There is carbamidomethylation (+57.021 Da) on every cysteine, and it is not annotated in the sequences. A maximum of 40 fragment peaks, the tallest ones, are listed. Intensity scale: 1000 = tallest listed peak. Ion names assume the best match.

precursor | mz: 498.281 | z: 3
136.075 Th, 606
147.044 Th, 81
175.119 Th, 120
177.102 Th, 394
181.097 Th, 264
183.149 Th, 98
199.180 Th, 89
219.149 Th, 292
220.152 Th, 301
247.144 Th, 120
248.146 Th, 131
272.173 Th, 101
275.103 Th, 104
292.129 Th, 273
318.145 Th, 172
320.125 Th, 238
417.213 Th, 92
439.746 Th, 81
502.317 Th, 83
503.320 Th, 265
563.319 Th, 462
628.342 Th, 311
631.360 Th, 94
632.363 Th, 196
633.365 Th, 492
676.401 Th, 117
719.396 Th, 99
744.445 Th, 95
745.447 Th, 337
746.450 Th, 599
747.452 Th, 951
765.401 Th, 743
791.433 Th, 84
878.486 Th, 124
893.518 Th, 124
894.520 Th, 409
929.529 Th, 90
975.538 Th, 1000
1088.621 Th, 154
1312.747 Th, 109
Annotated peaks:
975.54  y(8)+
765.40  y(6)+
136.08  imm. Y
628.34  y(5)+
292.13  b(2)+
1088.62  y(9)+
878.49  y(7)+
175.12  y(1)+
1312.75  y(11)-NH3+
275.10  b(2)-NH3+
272.17  y(2)+
439.75  y(7)++
Interpretation: YQILPLHS(fo)QIPR (85%)
Modifications: formylation on S8
Molecular formula: C69H109N19O18
Theoretical neutral mass: 1491.8198 Da
Matched intensity: 36%
Bond coverage: 8 of 11
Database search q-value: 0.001
Organism: Mus musculus
Neutral mass: 1491.821 Da

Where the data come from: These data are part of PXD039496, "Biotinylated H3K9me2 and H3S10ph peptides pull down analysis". Taxonomy: Mus musculus. Sample conditions: strain: EGFP-SSC cell line; material: spermatogonial stem cell lysate; treatment: H3K9me2 peptide bait; time: 48 h differentiation co-culture; extract: biotin-streptavidin peptide pull-down, on-bead digest. Proteins were digested with trypsin. Acquired on Orbitrap Fusion Lumos. Charge deconvolution was applied to those fragments whose charge was readable.